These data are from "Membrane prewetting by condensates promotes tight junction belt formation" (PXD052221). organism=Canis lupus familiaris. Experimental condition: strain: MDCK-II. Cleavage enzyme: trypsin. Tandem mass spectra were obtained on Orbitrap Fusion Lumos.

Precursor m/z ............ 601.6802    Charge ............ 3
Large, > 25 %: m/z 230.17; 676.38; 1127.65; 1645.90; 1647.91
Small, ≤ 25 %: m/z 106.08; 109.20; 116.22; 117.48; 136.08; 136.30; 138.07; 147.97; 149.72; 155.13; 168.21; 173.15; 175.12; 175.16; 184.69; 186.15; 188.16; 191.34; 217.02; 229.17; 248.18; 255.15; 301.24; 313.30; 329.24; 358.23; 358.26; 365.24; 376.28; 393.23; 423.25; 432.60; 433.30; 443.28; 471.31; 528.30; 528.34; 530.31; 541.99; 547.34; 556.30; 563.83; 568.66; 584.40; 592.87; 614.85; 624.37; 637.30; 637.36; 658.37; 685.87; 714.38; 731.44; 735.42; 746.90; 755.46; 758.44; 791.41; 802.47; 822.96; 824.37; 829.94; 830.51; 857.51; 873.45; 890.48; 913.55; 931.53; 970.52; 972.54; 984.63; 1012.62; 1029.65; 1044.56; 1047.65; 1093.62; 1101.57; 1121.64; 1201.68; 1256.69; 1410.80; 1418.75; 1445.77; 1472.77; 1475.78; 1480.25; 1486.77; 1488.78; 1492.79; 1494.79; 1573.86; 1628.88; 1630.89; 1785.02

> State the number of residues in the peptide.
9 residues in total.

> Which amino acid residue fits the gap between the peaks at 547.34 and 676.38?
The residue mass of glutamate (E) is 129.04, which matches the gap of 129.04.

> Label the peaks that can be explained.
376.28: y1
433.30: y2
547.34: y3
676.38: y4
791.41: y5
890.48: y6
624.37: y7++
1410.80: y8
393.23: b1
556.30: b2
913.55: b3
1012.62: b4
1127.65: b5
1256.69: b6
685.87: b7++
714.38: b8++
358.26: y1-H2O
530.31: y3-NH3
658.37: y4-H2O
873.45: y6-NH3
365.24: a1
528.30: a2
984.63: a4
735.42: internal-YK(tmt)VD
136.08: immonium Y
230.17: cleaved tag

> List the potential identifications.
- (tmt)-YYK(tmt)VDENGK(tmt)	confident

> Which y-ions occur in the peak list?
y1, y2, y3, y4, y5, y6, y7 and y8.

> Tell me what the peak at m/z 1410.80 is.
For m/z 1410.80, the assignment is y8: the last 8 residues (YKVDENGK), charge 1+.